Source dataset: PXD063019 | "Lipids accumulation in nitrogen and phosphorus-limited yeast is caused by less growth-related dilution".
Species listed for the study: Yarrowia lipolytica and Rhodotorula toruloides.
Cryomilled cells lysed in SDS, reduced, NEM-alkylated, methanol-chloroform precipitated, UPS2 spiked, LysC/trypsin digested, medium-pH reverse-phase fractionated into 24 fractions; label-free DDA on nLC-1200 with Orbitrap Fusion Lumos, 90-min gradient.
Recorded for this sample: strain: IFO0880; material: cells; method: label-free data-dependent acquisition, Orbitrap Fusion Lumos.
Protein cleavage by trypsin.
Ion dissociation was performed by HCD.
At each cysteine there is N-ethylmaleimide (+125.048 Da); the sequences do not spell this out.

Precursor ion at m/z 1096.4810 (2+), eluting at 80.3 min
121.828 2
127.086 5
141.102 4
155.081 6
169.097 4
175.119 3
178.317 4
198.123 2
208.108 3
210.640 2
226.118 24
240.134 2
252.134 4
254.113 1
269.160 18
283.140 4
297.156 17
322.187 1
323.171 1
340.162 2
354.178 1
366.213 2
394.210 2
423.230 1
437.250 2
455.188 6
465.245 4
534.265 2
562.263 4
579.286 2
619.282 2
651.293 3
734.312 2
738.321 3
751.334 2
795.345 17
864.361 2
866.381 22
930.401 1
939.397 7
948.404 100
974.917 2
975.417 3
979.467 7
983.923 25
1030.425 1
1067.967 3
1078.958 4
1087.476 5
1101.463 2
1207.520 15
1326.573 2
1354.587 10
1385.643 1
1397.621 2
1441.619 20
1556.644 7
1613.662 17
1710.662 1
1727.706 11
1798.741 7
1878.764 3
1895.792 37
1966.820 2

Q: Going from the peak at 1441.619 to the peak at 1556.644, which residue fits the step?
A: The step is 115.025; aspartate (D) has residue mass 115.027 and matches it.

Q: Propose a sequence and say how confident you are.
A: GPAAPANGDSFCIAGSCTFR (prob. 99%)

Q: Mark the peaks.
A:
ion	m/z
y1	175.119
y2	322.187
y3	423.230
y4	651.293
y5	738.321
y6	795.345
y7	866.381
y8	979.467
y9	1207.520
y10	1354.587
y11	1441.619
y12	1556.644
y13	1613.662
y14	1727.706
y14 2+	864.361
y15	1798.741
y16	1895.792
y16 2+	948.404
y17	1966.820
y17 2+	983.923
y19 2+	1067.967
b2	155.081
b3	226.118
b4	297.156
b5	394.210
b6	465.245
b7	579.286
b9	751.334
b13	1326.573
b14	1397.621
y16-NH3	1878.764
y16-H2O 2+	939.397
y17-H2O 2+	974.917
y17-NH3 2+	975.417
b3-H2O	208.108
b7-NH3	562.263
b8-NH3	619.282
b9-NH3	734.312
a2	127.086
a3	198.123
a4	269.160
a5	366.213
a6	437.250
p-H2O 2+	1087.476
internal PA-CO	141.102
internal PA	169.097
internal PAA	240.134
internal PAN	283.140
internal PANG	340.162
internal APAN	354.178
internal PANGD	455.188

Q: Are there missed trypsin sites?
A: None present.